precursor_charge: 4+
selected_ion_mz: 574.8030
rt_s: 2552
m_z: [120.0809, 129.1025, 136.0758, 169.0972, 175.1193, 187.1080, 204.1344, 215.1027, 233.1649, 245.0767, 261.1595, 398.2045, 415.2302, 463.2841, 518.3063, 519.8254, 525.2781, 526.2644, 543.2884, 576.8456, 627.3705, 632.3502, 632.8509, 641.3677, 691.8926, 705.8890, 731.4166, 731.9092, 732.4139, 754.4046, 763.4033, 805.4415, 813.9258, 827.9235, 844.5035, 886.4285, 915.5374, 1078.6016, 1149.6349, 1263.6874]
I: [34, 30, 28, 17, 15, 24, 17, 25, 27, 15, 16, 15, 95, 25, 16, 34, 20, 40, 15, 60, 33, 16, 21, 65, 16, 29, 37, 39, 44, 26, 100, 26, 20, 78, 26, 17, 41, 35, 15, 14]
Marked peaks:
* 204.1344 = y2 +GK
* 415.2302 = y4 +PN
* 543.2884 = y5 +Q
* 886.4285 = y8 +DEV
* 463.2841 = b8(2+)
* 519.8254 = b9(2+) +L
* 576.8456 = b10(2+) +N
* 641.3677 = b11(2+) +E
* 705.8890 = b12(2+) +E
* 763.4033 = b13(2+) +D
* 827.9235 = b14(2+) +E
* 129.1025 = y1-18
* 187.1080 = y2-17
* 398.2045 = y4-17
* 526.2644 = y5-17
* 632.8509 = b11-17(2+)
* 754.4046 = b13-18(2+)
* 245.0767 = int(ED)
First choice: RLLGTREVLNEEDEVQPNGK
Match confidence: high
PTMs: none; Formula: C96H162N30O35; Calculated mass: 2295.1819 Da; Error: +0.4 ppm; Intensity explained: 56%; Source protein: Fatty acid CoA ligase Acsl3 (ACSL3, O95573); Protein positions: 103-122; Observed mass: 2295.183 Da; Order not shown by the fragments: R1-V8, P17-N18, G19-K20
Probably mixed in: VDGSVNAYAINVSQKR/3 at m/z 574.30, with y1 175.1193, b2 215.1027, y4 518.3063, y6 731.4166, y7 844.5035, y8 915.5374, y9 1078.6016, y10 1149.6349, y11 1263.6874

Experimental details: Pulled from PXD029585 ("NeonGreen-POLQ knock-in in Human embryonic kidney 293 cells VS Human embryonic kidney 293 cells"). Species: Homo sapiens. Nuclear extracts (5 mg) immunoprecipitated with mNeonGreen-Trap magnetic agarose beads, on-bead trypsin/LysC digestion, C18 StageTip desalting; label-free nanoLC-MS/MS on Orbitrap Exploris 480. Sample conditions: strain: HEK-293T; material: nuclear extract; extract: mNeonGreen-Trap immunoprecipitation. Peptides were generated by digestion with trypsin. Mass spectrometer: Orbitrap Exploris 480. Fragmentation method: HCD.